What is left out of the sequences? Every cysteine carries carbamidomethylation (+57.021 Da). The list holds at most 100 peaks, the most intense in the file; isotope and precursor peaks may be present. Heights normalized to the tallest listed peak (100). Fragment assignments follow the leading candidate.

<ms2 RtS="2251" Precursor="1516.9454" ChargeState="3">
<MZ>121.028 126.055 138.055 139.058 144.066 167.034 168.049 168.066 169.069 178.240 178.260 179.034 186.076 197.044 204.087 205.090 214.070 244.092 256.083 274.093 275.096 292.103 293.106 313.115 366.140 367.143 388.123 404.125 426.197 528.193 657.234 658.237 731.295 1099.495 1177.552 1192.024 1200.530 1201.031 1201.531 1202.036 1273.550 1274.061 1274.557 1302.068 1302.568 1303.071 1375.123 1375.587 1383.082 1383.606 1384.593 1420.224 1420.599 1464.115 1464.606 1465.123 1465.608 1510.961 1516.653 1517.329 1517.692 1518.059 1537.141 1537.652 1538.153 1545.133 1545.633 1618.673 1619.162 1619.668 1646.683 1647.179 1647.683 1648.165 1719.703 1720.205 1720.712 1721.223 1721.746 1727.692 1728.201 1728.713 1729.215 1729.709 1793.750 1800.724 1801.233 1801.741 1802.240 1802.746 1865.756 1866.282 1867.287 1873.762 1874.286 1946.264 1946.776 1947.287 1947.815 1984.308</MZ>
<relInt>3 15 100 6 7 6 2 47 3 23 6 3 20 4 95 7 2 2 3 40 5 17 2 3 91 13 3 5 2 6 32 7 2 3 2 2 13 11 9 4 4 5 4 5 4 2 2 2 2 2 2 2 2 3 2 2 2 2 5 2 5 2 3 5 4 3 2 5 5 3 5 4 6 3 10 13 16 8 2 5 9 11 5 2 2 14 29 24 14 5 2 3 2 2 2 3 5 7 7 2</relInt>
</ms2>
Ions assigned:
b(2) +DQ	244.092
b(3) +C	404.125
b(6) +IVD	731.295
HexNAc fragment	138.055
HexNAc fragment	144.066
HexNAc-2H2O	168.066
HexNAc-H2O	186.076
HexNAc	204.087
NeuAc-H2O	274.093
NeuAc	292.103
HexHexNAc	366.140
Hex2HexNAc	528.193
HexHexNAcNeuAc	657.234
Y1^2	1200.530
Y1+Fuc^2	1273.550
Y2^2	1302.068
Y2+Fuc^2	1375.123
Y3^2	1383.082
Y4^2	1464.115
Y5^2	1545.133
HexNAc fragment 13C	139.058
HexNAc-2H2O 13C	169.069
HexNAc 13C	205.090
NeuAc-H2O 13C	275.096
NeuAc 13C	293.106
HexHexNAc 13C	367.143
HexHexNAcNeuAc 13C	658.237
Y1^2 13C	1201.031
Y1^2 13C2	1201.531
Y1^2 13C3	1202.036
Y1+Fuc^2 13C	1274.061
Y1+Fuc^2 13C2	1274.557
Y2^2 13C	1302.568
Y2^2 13C2	1303.071
Y4^2 13C	1464.606
Y5^2 13C	1545.633
ID: DQCIVDDITYNVN(+2350.83)DTFHK via the M+1 peak - 90%
Modified residues: an N-glycan of composition HexNAc4Hex5Fuc1NeuAc2 on N13
Chemical formula: C184H287N31O99S
Bond coverage: 3 of 17
Source protein: Fibronectin (FN1, P02751)
Organism: Homo sapiens
Observed mass: 4547.814 Da (M+1 peak)
Residues whose order the peaks leave open: D1-Q2, I4-D6, D7-K18

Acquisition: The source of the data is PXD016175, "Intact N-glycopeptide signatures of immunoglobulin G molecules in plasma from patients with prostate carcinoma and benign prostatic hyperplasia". Sample organism: Homo sapiens. Recorded for this sample: material: blood plasma, purified IgG; clinical group: prostate carcinoma; extract: HILIC N-glycopeptide enrichment. The protease here was trypsin. Instrument and fragmentation method: Orbitrap Fusion Lumos, HCD.